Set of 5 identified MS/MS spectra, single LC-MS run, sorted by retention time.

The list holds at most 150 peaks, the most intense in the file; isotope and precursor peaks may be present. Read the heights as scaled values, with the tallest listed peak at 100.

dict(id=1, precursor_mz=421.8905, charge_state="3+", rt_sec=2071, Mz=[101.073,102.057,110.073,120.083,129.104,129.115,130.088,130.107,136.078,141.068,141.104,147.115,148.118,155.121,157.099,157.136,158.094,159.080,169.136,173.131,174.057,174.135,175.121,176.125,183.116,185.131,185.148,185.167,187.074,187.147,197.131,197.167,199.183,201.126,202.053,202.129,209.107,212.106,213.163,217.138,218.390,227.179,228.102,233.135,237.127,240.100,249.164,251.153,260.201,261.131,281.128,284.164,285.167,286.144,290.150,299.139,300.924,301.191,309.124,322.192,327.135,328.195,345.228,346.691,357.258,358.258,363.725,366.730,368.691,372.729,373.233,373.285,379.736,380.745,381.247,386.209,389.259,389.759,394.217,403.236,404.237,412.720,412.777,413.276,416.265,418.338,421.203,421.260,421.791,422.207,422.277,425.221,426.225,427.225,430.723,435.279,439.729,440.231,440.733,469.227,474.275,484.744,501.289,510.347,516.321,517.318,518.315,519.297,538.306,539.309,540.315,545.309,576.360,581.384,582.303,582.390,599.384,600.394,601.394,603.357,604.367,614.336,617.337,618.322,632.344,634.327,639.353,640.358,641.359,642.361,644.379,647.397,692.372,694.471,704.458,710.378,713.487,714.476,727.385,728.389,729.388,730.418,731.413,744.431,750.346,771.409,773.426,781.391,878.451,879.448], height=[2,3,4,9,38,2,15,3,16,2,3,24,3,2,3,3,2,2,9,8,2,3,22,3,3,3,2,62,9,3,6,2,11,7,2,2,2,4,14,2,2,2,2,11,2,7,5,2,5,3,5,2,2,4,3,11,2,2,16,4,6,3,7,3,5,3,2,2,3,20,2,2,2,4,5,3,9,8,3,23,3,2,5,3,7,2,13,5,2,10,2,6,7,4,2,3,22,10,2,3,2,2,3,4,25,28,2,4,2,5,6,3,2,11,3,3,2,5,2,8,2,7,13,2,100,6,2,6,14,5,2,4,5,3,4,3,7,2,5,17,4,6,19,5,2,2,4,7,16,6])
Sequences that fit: {"VGEVPFDSERK via the M+1 peak": "95%"}
Explained intensity: 18%
Protein's organism: Carnobacterium maltaromaticum
Neutral mass: 1262.650 Da (M+1 peak)
Annotated peaks:
102.06: imm(E)
120.08: imm(F)
129.10: a2
129.12: imm(R)
130.09: y1-NH3
130.11: a2 M+1
147.12: y1
148.12: y1 M+1
157.10: b2
286.14: b3
430.72: y7-H2O++
439.73: y7++
440.23: y7++ M+1
440.73: y7++ M+2
501.29: y4-H2O
519.30: y4
582.30: y10++
634.33: y5
781.39: y6
878.45: y7
879.45: y7 M+1

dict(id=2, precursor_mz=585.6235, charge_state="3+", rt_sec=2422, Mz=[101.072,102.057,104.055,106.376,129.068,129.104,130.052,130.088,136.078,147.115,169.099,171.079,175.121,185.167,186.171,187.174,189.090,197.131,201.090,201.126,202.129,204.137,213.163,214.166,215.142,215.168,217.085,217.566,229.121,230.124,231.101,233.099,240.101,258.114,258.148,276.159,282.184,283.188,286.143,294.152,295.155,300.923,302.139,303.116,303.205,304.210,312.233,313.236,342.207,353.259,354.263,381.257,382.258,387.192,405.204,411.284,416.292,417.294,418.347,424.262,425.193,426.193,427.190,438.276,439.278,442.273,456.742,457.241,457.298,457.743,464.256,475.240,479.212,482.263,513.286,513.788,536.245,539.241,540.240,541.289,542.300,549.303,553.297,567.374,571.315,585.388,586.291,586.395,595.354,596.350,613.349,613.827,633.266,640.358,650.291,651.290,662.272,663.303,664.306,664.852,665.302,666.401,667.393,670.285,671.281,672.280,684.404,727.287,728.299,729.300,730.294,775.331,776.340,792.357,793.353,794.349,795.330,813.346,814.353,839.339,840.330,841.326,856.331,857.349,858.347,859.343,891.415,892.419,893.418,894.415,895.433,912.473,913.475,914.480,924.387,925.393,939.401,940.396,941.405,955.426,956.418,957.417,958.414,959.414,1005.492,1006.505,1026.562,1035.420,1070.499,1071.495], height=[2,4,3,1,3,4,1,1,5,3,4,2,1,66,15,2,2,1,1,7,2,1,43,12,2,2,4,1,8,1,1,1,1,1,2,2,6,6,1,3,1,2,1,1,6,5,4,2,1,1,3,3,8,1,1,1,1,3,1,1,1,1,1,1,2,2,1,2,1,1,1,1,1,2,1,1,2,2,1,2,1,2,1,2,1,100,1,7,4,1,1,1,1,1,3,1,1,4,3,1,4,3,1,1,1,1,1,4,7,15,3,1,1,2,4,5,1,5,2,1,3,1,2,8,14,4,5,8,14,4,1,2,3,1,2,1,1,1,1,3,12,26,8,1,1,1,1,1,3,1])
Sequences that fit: {"EIKELAEQYNMEEK via the M+1 peak": "90%"}
Explained intensity: 9%
Neutral mass: 1753.849 Da (M+1 peak)
Annotated peaks:
101.07: imm(Q)
102.06: a1
104.06: imm(M)
129.10: y1-H2O
130.09: y1-NH3
136.08: imm(Y)
147.12: y1
215.14: a2
258.15: y2-H2O
276.16: y2
387.19: y3-H2O
405.20: y3
482.26: b4-H2O
536.25: y4
595.35: b5-H2O
633.27: y5-NH3
650.29: y5
651.29: y5 M+1
666.40: b6-H2O
684.40: b6
813.35: y6
814.35: y6 M+1
924.39: y7-NH3
925.39: y7-NH3 M+1
941.41: y7

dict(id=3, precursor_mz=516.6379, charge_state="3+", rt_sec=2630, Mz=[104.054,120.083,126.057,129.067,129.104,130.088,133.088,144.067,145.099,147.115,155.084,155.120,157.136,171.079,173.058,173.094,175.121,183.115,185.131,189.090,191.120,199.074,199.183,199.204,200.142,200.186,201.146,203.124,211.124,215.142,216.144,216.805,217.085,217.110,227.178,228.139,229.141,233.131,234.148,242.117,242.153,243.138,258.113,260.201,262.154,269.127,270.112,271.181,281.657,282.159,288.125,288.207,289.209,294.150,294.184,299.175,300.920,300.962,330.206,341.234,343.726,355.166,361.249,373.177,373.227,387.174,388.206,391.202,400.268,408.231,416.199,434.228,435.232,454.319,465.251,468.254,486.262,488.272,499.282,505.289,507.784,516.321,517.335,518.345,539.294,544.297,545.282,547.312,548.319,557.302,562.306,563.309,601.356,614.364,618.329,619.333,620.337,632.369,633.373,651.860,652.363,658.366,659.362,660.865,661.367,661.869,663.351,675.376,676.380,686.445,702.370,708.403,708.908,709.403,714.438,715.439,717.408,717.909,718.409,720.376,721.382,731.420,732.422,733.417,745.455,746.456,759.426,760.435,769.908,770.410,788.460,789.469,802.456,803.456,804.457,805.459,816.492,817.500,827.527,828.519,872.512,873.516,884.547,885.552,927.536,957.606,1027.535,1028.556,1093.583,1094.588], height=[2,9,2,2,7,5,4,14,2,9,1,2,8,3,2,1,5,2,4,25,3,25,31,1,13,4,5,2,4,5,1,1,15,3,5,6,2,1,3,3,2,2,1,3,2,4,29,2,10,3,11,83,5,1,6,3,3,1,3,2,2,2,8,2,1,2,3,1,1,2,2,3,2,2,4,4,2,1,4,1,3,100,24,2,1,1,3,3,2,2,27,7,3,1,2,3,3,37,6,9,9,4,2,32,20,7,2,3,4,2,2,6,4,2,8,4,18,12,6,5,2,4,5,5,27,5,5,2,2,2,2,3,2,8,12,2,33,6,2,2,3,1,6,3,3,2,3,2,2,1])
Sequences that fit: {"IIARPYLGTPGNFK via the M+1 peak": "99%"}
Explained intensity: 31%
Protein's organism: Carnobacterium maltaromaticum
Neutral mass: 1546.892 Da (M+1 peak)
Annotated peaks:
120.08: imm(F)
129.10: y1-H2O
130.09: y1-NH3
147.12: y1
199.18: a2
200.19: a2 M+1
227.18: b2
233.13: y4++
269.13: int. PGN
281.66: y5++
282.16: y5++ M+1
294.18: y2
341.23: int. IAR
391.20: y3-NH3
408.23: y3
416.20: int. PGNF
435.23: int. YLGT
454.32: b4
465.25: y4
488.27: int. ARPY
545.28: y5-NH3
562.31: y5
563.31: y5 M+1
651.86: y12-H2O++
652.36: y12-H2O++ M+1
660.87: y12++
661.37: y12++ M+1
661.87: y12++ M+2
663.35: y6
686.45: a6
702.37: y7-H2O
708.40: y13-H2O++
708.91: y13-H2O++ M+1
709.40: y13-H2O++ M+2
714.44: b6
715.44: b6 M+1
717.41: y13++
717.91: y13++ M+1
718.41: y13++ M+2
720.38: y7
721.38: y7 M+1
827.53: b7
884.55: b8
885.55: b8 M+1
1093.58: y10
1094.59: y10 M+1

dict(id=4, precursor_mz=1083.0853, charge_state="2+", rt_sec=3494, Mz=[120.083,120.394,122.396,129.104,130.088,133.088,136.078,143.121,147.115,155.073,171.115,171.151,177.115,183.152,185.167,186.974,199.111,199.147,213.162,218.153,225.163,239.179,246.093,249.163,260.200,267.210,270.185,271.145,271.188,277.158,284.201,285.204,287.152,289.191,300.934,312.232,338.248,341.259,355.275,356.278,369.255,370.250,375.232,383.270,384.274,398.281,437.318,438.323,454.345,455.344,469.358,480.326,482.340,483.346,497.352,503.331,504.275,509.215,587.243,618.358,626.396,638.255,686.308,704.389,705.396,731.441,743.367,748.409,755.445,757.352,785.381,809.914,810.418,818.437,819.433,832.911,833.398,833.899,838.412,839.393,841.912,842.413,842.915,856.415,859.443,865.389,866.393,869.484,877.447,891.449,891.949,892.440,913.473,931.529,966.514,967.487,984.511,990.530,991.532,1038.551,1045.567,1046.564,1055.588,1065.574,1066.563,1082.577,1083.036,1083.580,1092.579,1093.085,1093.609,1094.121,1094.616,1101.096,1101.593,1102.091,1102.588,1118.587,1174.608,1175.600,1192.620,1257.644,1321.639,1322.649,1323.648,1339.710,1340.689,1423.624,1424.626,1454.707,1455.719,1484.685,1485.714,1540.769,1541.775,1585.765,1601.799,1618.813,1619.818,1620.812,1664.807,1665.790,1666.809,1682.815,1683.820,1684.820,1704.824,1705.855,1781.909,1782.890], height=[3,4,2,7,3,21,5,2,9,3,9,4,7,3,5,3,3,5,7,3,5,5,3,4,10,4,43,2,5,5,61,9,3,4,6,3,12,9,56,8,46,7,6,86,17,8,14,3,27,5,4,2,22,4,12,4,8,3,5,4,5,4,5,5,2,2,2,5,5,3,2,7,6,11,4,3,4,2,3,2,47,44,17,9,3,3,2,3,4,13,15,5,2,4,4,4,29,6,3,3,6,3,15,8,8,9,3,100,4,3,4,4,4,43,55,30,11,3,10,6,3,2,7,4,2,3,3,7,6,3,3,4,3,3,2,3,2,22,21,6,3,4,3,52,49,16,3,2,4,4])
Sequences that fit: {"LGLVVPTYM(ox)ENINSIEDLK via the M+1 peak": "99%"}
Explained intensity: 57%
Neutral mass: 2164.156 Da (M+1 peak)
Annotated peaks:
129.10: y1-H2O
130.09: y1-NH3
136.08: imm(Y)
143.12: a2
147.12: y1
171.12: b2
260.20: y2
270.19: int. GLV
271.19: int. GLV M+1
284.20: b3
285.20: b3 M+1
312.23: int. LVV
355.28: a4
356.28: a4 M+1
369.26: int. GLVV
375.23: y3
383.27: b4
384.27: b4 M+1
454.35: a5
455.34: a5 M+1
482.34: b5
483.35: b5 M+1
504.28: y4
509.22: int. PTYM(ox)
638.26: int. PTYM(ox)E
704.39: y6
705.40: y6 M+1
809.91: y14-CH4SO++
810.42: y14-CH4SO++ M+1
818.44: y7
832.91: y14-H2O++
833.40: y14-NH3++
833.90: y14-NH3++ M+1
841.91: y14++
842.41: y14++ M+1
842.92: y14++ M+2
859.44: y15-CH4SO++
891.45: y15++
891.95: y15++ M+1
931.53: y8
1045.57: y9
1046.56: y9 M+1
1055.59: b10-CH4SO
1082.58: precursor++
1174.61: y10
1257.64: y11-CH4SO
1321.64: y11
1322.65: y11 M+1
1323.65: y11 M+2
1585.77: y13
1618.81: y14-CH4SO
1619.82: y14-CH4SO M+1
1620.81: y14-CH4SO M+2
1664.81: y14-H2O
1665.79: y14-NH3
1682.82: y14
1683.82: y14 M+1
1684.82: y14 M+2

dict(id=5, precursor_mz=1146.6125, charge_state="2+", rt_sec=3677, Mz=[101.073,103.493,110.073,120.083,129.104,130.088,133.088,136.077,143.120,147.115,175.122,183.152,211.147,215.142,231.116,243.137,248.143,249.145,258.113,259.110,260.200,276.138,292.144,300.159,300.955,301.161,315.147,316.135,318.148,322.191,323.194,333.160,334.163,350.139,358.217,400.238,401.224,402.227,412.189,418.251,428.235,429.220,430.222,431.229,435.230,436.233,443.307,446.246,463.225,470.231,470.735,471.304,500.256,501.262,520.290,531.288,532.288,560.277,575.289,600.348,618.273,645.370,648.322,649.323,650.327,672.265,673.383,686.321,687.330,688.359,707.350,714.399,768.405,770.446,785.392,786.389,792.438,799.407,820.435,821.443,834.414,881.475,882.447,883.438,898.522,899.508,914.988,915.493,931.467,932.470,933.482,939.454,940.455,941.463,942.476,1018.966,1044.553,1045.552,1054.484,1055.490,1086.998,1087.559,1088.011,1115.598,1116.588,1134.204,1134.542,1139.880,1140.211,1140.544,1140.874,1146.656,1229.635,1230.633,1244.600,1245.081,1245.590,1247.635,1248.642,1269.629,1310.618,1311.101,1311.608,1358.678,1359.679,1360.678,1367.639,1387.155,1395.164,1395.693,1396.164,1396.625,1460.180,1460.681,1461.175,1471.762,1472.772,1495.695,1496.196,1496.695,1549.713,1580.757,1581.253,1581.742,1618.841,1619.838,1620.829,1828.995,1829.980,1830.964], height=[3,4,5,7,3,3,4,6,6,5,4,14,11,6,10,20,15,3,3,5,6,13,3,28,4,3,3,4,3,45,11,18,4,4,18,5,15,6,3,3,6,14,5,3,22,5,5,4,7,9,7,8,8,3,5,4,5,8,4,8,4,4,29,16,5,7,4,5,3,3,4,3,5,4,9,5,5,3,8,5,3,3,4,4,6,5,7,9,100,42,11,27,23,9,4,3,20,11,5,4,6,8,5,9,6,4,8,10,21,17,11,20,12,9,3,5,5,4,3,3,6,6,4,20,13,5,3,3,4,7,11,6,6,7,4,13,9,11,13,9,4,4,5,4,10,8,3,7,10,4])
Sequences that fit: {"IEGYPIFIENALPGEQMEIK via the M+1 peak": "90%"}
Explained intensity: 39%
Protein's organism: Carnobacterium maltaromaticum
Neutral mass: 2291.210 Da (M+1 peak)
Annotated peaks:
101.07: imm(Q)
120.08: imm(F)
129.10: y1-H2O
130.09: y1-NH3
136.08: imm(Y)
147.12: y1
215.14: a2
243.14: b2
260.20: y2
300.16: b3
301.16: b3 M+1
318.15: int. GYP
350.14: int. EGY
358.22: int. PIF
412.19: int. PGEQ
435.23: a4
436.23: a4 M+1
463.23: b4
471.30: int. PIFI
520.29: y4
560.28: b5
600.35: int. PIFIE
792.44: a7
820.44: b7
821.44: b7 M+1
834.41: y7
914.99: y16++
915.49: y16++ M+1
931.47: y8
932.47: y8 M+1
1044.55: y9
1045.55: y9 M+1
1115.60: y10
1229.64: y11
1230.63: y11 M+1
1358.68: y12
1359.68: y12 M+1
1360.68: y12 M+2
1471.76: y13
1472.77: y13 M+1
1618.84: y14
1619.84: y14 M+1
1620.83: y14 M+2

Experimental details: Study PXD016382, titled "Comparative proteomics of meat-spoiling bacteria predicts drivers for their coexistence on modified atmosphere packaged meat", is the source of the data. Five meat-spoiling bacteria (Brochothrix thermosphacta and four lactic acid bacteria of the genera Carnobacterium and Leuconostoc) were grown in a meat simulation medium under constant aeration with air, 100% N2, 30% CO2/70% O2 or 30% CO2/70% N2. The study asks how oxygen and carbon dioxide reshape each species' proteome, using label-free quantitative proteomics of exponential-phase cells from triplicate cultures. Proteins were proteolysed with trypsin. The measurements used Q Exactive HF-X as the mass spectrometer and HCD for fragmentation.